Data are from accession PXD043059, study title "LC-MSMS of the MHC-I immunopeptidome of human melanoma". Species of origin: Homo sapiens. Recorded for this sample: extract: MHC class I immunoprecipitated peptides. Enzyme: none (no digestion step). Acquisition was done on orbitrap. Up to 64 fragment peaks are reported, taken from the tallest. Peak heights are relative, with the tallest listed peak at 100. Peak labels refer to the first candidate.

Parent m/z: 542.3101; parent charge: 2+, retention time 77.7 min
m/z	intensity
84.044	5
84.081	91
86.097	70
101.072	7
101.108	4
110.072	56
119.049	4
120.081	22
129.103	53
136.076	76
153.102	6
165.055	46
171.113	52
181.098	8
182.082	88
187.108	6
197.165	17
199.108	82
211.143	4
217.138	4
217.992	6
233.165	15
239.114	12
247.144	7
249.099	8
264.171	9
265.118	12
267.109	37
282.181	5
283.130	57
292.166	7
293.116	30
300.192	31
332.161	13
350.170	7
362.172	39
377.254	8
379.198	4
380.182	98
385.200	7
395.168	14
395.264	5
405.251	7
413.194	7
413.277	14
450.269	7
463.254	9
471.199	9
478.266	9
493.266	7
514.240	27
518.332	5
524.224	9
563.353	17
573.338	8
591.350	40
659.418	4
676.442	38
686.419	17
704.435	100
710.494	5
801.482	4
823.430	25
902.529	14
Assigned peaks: 182.08 y_1 +Y | 283.13 y_2 +T | 380.18 y_3 +P | 493.27 y_4 +L | 292.17 b_2 +KY | 379.20 b_3 +S | 478.27 b_4 +V | 591.35 b_5 +L | 704.44 b_6 +L | 801.48 b_7 +P | 902.53 b_8 +T | 265.12 y_2-H2O | 362.17 b_3-NH3 | 573.34 b_5-H2O | 686.42 b_6-H2O | 101.11 a_1 | 264.17 a_2 | 450.27 a_4 | 563.35 a_5 | 676.44 a_6 | 171.11 int(PT-CO) | 181.10 int(PT-H2O) | 187.11 int(SV) | 199.11 int(PT) | 211.14 int(LP) | 282.18 int(SVL-H2O) | 300.19 int(SVL) | 332.16 int(YSV-H2O) | 350.17 int(YSV) | 413.28 int(SVLL) | 463.25 int(YSVL) | 84.08 imm(K-NH3) | 86.10 imm(L/I) | 136.08 imm(Y)
Candidate: KYSVLLPTY
Match probability: 0.99
Lower-ranked matches: none in contention
Modified residues: none
Precursor mass error: +4.1 ppm
Intensity explained: 69%
Source protein: Dolichol-phosphate mannosyltransferase subunit 1 (DPM1, O60762)
Location: 26-34
Taxon: Homo sapiens
Observed mass: 1082.606 Da
Residues the ladder does not order: K1-Y2